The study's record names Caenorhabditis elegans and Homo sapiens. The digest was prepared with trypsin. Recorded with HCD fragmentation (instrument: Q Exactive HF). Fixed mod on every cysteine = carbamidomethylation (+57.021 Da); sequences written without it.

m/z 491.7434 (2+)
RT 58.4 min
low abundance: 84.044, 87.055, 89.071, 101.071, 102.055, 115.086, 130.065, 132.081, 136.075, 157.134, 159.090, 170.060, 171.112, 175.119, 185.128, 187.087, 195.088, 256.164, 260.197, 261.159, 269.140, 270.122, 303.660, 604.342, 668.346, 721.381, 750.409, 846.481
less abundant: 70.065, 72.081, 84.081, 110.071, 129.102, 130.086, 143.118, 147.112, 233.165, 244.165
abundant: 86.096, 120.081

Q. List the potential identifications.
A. QWFM[Oxidation]NLK (very likely, 95%)

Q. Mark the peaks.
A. 147.11 y1 | 260.20 y2 | 668.35 y5 | 129.10 y1-H2O | 130.09 y1-NH3 | 604.34 y5-CH4SO | 101.07 a1 | 84.04 immonium Q-NH3 | 84.08 immonium K-NH3 | 86.10 immonium L/I | 87.06 immonium N | 120.08 immonium F | 159.09 immonium W